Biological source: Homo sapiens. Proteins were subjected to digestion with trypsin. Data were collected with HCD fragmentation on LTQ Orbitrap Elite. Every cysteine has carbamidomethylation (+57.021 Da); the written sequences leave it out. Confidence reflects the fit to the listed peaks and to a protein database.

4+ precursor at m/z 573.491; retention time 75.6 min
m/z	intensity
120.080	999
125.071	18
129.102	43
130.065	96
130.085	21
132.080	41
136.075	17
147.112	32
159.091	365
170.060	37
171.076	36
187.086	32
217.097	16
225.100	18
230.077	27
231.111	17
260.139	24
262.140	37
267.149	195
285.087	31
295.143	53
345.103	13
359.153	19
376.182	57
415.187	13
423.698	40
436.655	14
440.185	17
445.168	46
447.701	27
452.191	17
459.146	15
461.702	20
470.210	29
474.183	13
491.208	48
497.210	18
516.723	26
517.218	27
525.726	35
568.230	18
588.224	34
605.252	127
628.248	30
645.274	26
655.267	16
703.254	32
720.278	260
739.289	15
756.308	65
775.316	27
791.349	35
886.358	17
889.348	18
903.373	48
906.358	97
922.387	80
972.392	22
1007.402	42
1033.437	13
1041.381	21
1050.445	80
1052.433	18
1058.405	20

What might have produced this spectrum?
FFTSHNGMQFSTWDNDNDK
How sure: high
Runners-up: none

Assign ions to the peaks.
* 120.080 = imm(F)
* 129.102 = y1-H2O
* 130.085 = y1-NH3
* 147.112 = y1
* 159.091 = imm(W)
* 225.100 = int SH
* 230.077 = int DN
* 262.140 = y2
* 267.149 = a2
* 295.143 = b2
* 345.103 = int DND
* 359.153 = y3-NH3
* 376.182 = y3
* 440.185 = int TSHN
* 445.168 = y7-NH3^2
* 459.146 = int DNDN
* 461.702 = b8^2
* 474.183 = y4-NH3
* 491.208 = y4
* 516.723 = b9-H2O^2
* 517.218 = b9-NH3^2
* 525.726 = b9^2
* 588.224 = y5-NH3
* 605.252 = y5
* 703.254 = y6-NH3
* 720.278 = y6
* 791.349 = b7
* 906.358 = y7
* 922.387 = b8
* 1007.402 = y8
* 1050.445 = b9

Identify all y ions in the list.
y1, y2, y3, y4, y5, y6, y7 and y8.

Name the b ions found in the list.
b2, b7, b8 and b9.